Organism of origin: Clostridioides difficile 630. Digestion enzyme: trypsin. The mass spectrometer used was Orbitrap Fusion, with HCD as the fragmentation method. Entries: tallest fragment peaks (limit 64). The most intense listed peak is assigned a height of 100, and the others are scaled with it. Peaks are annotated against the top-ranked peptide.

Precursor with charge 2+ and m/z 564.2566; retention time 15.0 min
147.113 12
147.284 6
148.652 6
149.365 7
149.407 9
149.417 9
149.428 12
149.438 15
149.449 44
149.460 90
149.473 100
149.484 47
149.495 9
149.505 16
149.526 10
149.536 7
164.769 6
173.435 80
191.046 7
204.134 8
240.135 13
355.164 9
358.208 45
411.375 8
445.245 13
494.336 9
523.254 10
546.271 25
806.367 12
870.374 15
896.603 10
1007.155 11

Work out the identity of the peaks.
147.11 → y1
204.13 → y2
240.14 → b2-H2O
355.16 → b3-H2O
358.21 → y4
445.25 → y5
806.37 → y8-CH4SO
870.37 → y8

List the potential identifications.
EKDM[Oxidation]YSPGGK
Probability correct: 99%

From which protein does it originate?
Iron-sulfur protein (CD630_09980, Q18AK0), residues 99 to 108.